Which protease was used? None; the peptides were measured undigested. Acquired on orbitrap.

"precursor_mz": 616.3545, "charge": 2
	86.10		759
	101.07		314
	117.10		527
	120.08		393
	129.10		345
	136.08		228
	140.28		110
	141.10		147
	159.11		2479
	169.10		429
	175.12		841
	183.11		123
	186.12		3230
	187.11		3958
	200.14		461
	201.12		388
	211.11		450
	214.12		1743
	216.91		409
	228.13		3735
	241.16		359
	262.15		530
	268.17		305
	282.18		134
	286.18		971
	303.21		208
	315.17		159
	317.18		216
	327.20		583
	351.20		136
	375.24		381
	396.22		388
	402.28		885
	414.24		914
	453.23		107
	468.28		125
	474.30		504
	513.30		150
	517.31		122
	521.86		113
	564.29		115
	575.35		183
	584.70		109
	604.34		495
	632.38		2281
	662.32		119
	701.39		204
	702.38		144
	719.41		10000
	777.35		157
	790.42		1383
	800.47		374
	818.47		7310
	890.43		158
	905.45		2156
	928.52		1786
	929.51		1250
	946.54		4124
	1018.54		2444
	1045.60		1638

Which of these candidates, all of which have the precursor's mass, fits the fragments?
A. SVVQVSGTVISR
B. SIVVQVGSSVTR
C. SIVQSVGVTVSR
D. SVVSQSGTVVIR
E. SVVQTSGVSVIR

Which one? A, SVVQVSGTVISR. Matched ions (b and y): 14 for A, 3 for B, 3 for C, 5 for D and 8 for E.

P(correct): 99%
Peak identities:
- 719.41: y7
- 818.47: y8
- 946.54: y9
- 187.11: b2
- 228.13: VQ internal
- 159.11: a2
- 632.38: y6
- 928.52: y9-H2O
- 1045.60: y10
- 929.51: y9-NH3
- 286.18: b3
- 414.24: b4
- 175.12: y1
- 86.10: immonium L/I
- 327.20: VVQ internal
- 262.15: y2
- 474.30: y4
- 200.14: VQ-CO internal
- 169.10: b2-H2O
- 396.22: b4-H2O
- 201.12: TV internal
- 375.24: y3
- 800.47: y8-H2O
- 101.07: immonium Q
- 268.17: b3-H2O
- 701.39: y7-H2O
- 575.35: y5
- 315.17: QVS internal
- 513.30: b5
- 702.38: y7-NH3
- 351.20: y7-H2O++
- 183.11: TV-H2O internal